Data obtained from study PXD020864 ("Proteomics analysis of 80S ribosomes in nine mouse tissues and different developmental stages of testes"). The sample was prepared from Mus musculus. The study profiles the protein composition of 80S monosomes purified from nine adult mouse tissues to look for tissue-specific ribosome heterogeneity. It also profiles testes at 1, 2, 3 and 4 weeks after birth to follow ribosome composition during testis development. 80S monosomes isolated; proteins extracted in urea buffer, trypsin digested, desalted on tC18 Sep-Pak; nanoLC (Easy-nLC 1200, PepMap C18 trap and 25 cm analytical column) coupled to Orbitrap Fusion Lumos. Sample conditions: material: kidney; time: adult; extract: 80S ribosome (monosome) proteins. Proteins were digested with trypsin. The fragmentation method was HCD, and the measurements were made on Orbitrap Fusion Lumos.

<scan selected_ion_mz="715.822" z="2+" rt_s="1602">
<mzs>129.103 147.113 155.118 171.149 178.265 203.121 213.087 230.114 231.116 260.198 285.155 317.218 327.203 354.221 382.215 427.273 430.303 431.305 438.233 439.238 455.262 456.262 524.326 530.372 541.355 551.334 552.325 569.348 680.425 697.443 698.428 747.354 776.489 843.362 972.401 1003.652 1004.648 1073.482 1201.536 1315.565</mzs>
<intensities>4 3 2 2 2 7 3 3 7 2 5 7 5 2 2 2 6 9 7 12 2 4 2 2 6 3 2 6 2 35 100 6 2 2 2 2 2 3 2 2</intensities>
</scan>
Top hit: VMIKC(cam)DPNDQNP
Reliability: 0.90
Modified residues: carbamidomethylation on C5 | Formula: C58H95N17O21S2 | Monoisotopic mass: 1429.6330 Da | Matched intensity: 11% | Species: Mus musculus | Residues the ladder does not order: V1-M2, I3-D6, P7-D9, N11-P12
Peak identities:
a2+ 203.121
b2+ 231.116
b6+ 747.354
b9+ 1073.482
y2+ 230.114
y2-NH3+ 213.087
b10+ 1201.536